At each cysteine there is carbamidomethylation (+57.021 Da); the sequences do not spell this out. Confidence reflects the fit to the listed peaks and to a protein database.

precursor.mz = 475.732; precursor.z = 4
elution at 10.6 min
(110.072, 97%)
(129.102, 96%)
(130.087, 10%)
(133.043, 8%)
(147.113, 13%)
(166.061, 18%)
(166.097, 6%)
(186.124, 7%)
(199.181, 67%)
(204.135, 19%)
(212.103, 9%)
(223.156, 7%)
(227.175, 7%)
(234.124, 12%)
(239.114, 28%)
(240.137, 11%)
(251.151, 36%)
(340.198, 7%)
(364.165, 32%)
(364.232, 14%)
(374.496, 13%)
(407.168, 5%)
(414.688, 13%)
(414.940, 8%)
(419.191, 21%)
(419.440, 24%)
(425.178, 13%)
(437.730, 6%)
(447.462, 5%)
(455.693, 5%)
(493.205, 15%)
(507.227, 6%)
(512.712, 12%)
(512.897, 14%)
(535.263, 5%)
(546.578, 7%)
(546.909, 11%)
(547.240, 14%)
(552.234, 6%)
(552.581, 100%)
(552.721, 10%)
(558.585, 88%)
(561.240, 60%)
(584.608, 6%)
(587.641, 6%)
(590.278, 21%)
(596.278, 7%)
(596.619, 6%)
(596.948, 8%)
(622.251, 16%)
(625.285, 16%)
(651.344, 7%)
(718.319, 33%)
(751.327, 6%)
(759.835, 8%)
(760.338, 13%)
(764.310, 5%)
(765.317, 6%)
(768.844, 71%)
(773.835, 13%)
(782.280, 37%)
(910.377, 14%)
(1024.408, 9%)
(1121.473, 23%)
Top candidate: IIHTGEKPNKCEECGK
Match probability: 0.99
Alternative assignments: none in contention
Modified residues: only the fixed ones
Chemical formula: C78H130N24O27S2
Monoisotopic mass: 1898.8979 Da
Matched intensity: 76%
Precursor neutral mass: 1898.899 Da
Assigned peaks: 110.072 H immonium, 129.102 y1-H2O, 130.087 y1-NH3, 133.043 C(cam) immonium, 147.113 y1, 186.124 y2-H2O, 199.181 a2, 204.135 y2, 212.103 int PN, 223.156 int IH-CO, 227.175 b2, 239.114 int HT, 251.151 int IH, 340.198 int KPN, 364.165 y3, 364.232 b3, 374.496 y9^3, 419.191 y14^4, 419.440 y14^4 13C, 425.178 int HTGE, 447.462 y15^4, 455.693 y7^2, 493.205 y4, 512.712 y8^2, 512.897 y13^3, 552.234 y9-H2O^2, 552.721 y9-NH3^2, 558.585 y14^3, 561.240 y9^2, 596.278 y15^3, 622.251 y5, 625.285 y10^2, 651.344 b6, 718.319 y12^2, 759.835 y13-H2O^2, 760.338 y13-NH3^2, 768.844 y13^2, 782.280 y6, 910.377 y7, 1121.473 y9

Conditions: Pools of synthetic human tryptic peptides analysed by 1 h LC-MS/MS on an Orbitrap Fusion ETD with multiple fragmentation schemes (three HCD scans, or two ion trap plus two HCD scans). Conditions of this sample: run type: standard. MS2 fragmentation method: HCD. Origin: chemical peptide synthesis.